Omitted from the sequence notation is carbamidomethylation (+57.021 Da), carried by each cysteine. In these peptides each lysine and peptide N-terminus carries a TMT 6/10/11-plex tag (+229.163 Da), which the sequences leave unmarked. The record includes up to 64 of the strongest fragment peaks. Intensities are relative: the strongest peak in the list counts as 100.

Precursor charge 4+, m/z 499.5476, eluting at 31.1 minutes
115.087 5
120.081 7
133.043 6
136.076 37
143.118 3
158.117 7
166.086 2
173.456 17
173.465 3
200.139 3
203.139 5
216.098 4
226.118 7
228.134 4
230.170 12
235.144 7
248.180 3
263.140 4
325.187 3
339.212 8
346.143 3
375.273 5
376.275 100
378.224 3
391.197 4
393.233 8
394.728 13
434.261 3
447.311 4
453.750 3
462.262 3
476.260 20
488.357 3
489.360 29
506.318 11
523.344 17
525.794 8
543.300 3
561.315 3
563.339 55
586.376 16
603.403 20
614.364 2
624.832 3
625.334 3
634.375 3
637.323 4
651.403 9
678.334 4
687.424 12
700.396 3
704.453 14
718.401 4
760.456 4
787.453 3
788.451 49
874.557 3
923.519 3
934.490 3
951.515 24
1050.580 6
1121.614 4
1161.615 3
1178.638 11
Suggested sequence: YLGPQYVAGITNLK
ID confidence: high
Formula: C88[13C]8H153N19[15N]2O24; Calculated mass: 1994.1606 Da; Intensity explained: 70%; Bonds covered: 12 of 13; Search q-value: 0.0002; Order not shown by the fragments: P4-Q5
Peak identities: 136.076 [Y immonium] | 200.139 [int NL-CO] | 216.098 [int TN] | 226.118 [int PQ] | 228.134 [int NL] | 230.170 [intact tag] | 235.144 [int YV-CO] | 263.140 [int YV] | 376.275 [y1] | 391.197 [int QYV] | 393.233 [b1] | 489.360 [y2] | 506.318 [b2] | 563.339 [b3] | 586.376 [y3-NH3] | 603.403 [y3] | 687.424 [y4-NH3] | 704.453 [y4] | 760.456 [a5] | 788.451 [b5] | 874.557 [y6] | 923.519 [a6] | 934.490 [b6-NH3] | 951.515 [b6] | 1050.580 [b7] | 1121.614 [b8] | 1161.615 [b9-NH3] | 1178.638 [b9]

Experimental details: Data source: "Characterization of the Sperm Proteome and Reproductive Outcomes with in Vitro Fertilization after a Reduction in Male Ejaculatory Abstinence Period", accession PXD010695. Sample: Homo sapiens. Sample conditions: material: sperm from semen; clinical group: normal. The proteins underwent trypsin digestion. Acquisition: HCD on Orbitrap Fusion.